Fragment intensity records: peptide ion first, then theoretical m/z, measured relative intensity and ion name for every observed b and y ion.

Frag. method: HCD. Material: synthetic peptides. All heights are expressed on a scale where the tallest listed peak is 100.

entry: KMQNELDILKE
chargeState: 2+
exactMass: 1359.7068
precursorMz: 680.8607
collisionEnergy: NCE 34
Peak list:
(148.060,5%) "y1";
(260.143,8%) "b2";
(276.155,100%) "y2";
(388.201,8%) "b3";
(389.239,16%) "y3";
(430.203,3%) "b7^2+";
(502.324,8%) "y4";
(617.350,3%) "y5";
(631.287,8%) "b5";
(744.371,8%) "b6";
(859.398,37%) "b7";
(972.482,24%) "b8";
(1085.566,18%) "b9";
(1101.579,3%) "y9";
(1232.619,5%) "y10"

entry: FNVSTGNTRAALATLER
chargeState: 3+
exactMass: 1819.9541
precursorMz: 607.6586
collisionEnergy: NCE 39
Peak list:
(175.119,89%) "y1";
(262.119,100%) "b2";
(304.162,7%) "y2";
(361.187,7%) "b3";
(518.293,13%) "y4";
(549.267,5%) "b5";
(551.322,7%) "y10^2+";
(589.330,21%) "y5";
(608.344,33%) "y11^2+";
(636.855,23%) "y12^2+";
(687.378,48%) "y13^2+";
(702.414,13%) "y6";
(730.894,97%) "y14^2+";
(759.407,4%) "b15^2+";
(773.452,16%) "y7";
(780.429,55%) "y15^2+";
(837.450,28%) "y16^2+";
(844.489,32%) "y8"

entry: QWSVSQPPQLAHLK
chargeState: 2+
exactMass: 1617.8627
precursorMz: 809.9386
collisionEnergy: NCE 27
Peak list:
(147.113,2%) "y1";
(260.197,2%) "y2";
(315.145,6%) "b2";
(397.256,6%) "y3";
(402.177,2%) "b3";
(452.274,6%) "y8^2+";
(468.293,4%) "y4";
(501.246,2%) "b4";
(581.377,2%) "y5";
(652.870,3%) "y12^2+";
(716.336,6%) "b6";
(806.488,7%) "y7";
(903.541,100%) "y8";
(1031.600,6%) "y9";
(1118.632,25%) "y10";
(1217.700,5%) "y11";
(1304.732,12%) "y12"

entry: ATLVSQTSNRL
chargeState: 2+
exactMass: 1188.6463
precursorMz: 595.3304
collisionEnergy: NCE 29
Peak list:
(173.092,9%) "b2";
(286.176,21%) "b3";
(288.203,1%) "y2";
(359.696,1%) "y6^2+";
(385.245,12%) "b4";
(402.246,3%) "y3";
(403.212,2%) "y7^2+";
(452.746,3%) "y8^2+";
(472.277,3%) "b5";
(489.278,11%) "y4";
(509.288,4%) "y9^2+";
(529.783,1%) "b10^2+";
(590.326,22%) "y5";
(718.384,18%) "y6";
(805.416,100%) "y7";
(904.485,33%) "y8";
(1017.569,10%) "y9"

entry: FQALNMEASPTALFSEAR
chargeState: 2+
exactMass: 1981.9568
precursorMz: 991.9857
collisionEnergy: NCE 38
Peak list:
(175.119,34%) "y1";
(246.156,22%) "y2";
(276.134,100%) "b2";
(347.171,66%) "b3";
(375.199,5%) "y3";
(462.231,18%) "y4";
(574.298,1%) "b5";
(609.299,18%) "y5";
(705.339,5%) "b6";
(722.383,10%) "y6";
(793.420,8%) "y7";
(894.468,2%) "y8";
(991.521,73%) "y9";
(1078.553,41%) "y10";
(1149.590,48%) "y11";
(1278.632,31%) "y12";
(1409.673,18%) "y13";
(1523.716,15%) "y14";
(1636.800,3%) "y15"

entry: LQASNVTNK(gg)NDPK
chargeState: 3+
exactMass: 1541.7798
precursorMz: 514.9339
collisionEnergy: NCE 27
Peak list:
(147.113,7%) "y1";
(242.150,39%) "b2";
(244.166,100%) "y2";
(313.187,7%) "b3";
(359.193,4%) "y3";
(415.212,3%) "y6^2+";
(465.736,7%) "y7^2+";
(473.235,10%) "y4";
(514.262,18%) "b5";
(572.291,8%) "y9^2+";
(613.330,8%) "b6";
(615.807,6%) "y10^2+";
(650.318,12%) "b11^2+";
(651.326,48%) "y11^2+";
(714.378,5%) "b7";
(715.373,21%) "y5";
(829.416,25%) "y6";
(930.464,33%) "y7";
(1029.532,4%) "y8"

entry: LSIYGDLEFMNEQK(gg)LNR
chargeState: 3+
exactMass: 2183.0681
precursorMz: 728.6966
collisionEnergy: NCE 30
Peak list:
(175.119,29%) "y1";
(201.123,89%) "b2";
(289.162,56%) "y2";
(314.207,15%) "b3";
(386.725,2%) "y5^2+";
(402.246,55%) "y3";
(477.271,4%) "b4";
(508.268,8%) "y7^2+";
(573.788,10%) "y8^2+";
(644.384,43%) "y4";
(647.322,28%) "y9^2+";
(649.319,6%) "b6";
(711.843,14%) "y10^2+";
(768.385,17%) "y11^2+";
(772.442,47%) "y5";
(825.899,10%) "y12^2+";
(854.410,41%) "y13^2+";
(901.485,45%) "y6";
(935.941,65%) "y14^2+";
(992.483,11%) "y15^2+";
(1015.528,100%) "y7";
(1035.999,8%) "y16^2+";
(1146.568,69%) "y8";
(1293.637,63%) "y9";
(1422.679,25%) "y10";
(1535.763,3%) "y11";
(1707.812,4%) "y13"

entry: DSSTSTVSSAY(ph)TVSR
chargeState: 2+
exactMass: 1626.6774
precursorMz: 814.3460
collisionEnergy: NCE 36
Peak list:
(175.119,17%) "y1";
(203.066,10%) "b2";
(262.151,8%) "y2";
(290.098,2%) "b3";
(361.219,2%) "y3";
(391.146,5%) "b4";
(462.267,6%) "y4";
(705.297,9%) "y5";
(776.334,14%) "y6";
(863.366,31%) "y7";
(950.398,100%) "y8";
(1049.466,31%) "y9";
(1150.514,20%) "y10";
(1237.546,15%) "y11";
(1338.594,2%) "y12"

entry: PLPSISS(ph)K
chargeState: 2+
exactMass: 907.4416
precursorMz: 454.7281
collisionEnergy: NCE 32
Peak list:
(147.113,7%) "y1";
(211.144,100%) "b2";
(308.197,2%) "b3";
(314.111,4%) "y2";
(349.660,4%) "y6^2+";
(395.229,3%) "b4";
(401.143,5%) "y3";
(514.227,4%) "y4";
(601.259,11%) "y5";
(698.312,79%) "y6";
(811.396,3%) "y7"

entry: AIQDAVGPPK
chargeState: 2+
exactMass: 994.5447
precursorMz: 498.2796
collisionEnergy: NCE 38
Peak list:
(147.113,6%) "y1";
(185.128,16%) "b2";
(244.166,30%) "y2";
(313.187,3%) "b3";
(341.218,87%) "y3";
(398.240,100%) "y4";
(428.214,3%) "b4";
(497.308,21%) "y5";
(568.345,22%) "y6";
(683.372,32%) "y7";
(811.431,32%) "y8"

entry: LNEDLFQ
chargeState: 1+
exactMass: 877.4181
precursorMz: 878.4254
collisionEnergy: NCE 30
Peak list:
(147.076,39%) "y1";
(228.134,35%) "b2";
(294.145,54%) "y2";
(357.177,19%) "b3";
(472.204,100%) "b4";
(585.288,22%) "b5"

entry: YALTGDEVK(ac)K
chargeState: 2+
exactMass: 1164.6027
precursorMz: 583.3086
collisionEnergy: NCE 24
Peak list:
(147.113,8%) "y1";
(235.108,82%) "b2";
(317.218,13%) "y2";
(348.192,23%) "b3";
(409.716,4%) "y7^2+";
(416.287,6%) "y3";
(449.239,15%) "b4";
(466.258,46%) "y8^2+";
(501.777,3%) "y9^2+";
(506.261,2%) "b5";
(621.288,1%) "b6";
(660.356,10%) "y5";
(717.378,71%) "y6";
(750.330,1%) "b7";
(818.425,100%) "y7";
(931.509,64%) "y8";
(1002.547,16%) "y9";
(1019.504,4%) "b9"